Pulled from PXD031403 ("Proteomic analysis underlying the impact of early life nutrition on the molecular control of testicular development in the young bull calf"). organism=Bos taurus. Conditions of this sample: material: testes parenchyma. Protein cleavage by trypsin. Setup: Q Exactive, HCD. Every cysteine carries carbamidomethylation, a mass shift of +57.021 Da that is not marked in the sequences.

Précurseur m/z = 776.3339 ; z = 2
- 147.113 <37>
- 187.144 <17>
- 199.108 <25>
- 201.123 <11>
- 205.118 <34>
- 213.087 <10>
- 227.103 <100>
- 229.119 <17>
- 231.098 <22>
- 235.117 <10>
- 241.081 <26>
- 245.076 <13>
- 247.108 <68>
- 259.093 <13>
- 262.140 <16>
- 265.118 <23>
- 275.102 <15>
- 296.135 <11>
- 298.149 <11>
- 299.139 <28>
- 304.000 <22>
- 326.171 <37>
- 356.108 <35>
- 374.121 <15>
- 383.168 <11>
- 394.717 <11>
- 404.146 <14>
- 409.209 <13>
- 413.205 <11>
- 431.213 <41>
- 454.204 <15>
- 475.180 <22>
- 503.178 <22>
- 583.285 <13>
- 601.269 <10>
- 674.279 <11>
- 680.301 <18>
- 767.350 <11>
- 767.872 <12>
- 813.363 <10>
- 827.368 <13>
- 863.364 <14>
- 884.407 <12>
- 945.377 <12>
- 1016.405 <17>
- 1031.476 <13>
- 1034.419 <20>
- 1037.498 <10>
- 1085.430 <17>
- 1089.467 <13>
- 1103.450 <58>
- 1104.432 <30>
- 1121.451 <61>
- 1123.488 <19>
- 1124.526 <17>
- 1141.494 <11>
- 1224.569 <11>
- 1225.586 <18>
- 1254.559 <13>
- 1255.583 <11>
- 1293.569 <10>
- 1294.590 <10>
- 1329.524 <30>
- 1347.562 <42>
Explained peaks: 205.118 (y_2), 231.098 (a_2), 241.081 (b_2-H2O), 259.093 (b_2), 296.135 (int ASH), 326.171 (int PEV), 356.108 (b_3-H2O), 374.121 (b_3), 383.168 (int SHAS), 413.205 (y_4-H2O), 431.213 (y_4), 503.178 (b_4-H2O), 674.279 (b_12++), 813.363 (y_8), 884.407 (y_9), 945.377 (b_8-H2O), 1016.405 (b_9-H2O), 1031.476 (y_10), 1034.419 (b_9), 1103.450 (b_10-H2O), 1121.451 (b_10), 1293.569 (y_12), 1329.524 (b_12-H2O), 1347.562 (b_12)
Matches:
* EEDFFASHASPEVS (confidence 99%)
Molecular formula: C68H94N16O26; Mass error: +0.5 ppm; Matched intensity: 43%; Cleavages seen: 8 of 13; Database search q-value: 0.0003; Protein: ADP-ribosylation factor GTPase-activating protein 3 (ARFGAP3, Q17R07); Protein positions: 148-161; Measured neutral mass: 1550.653 Da; Order not shown by the fragments: S7-A9, P11-E12, V13-S14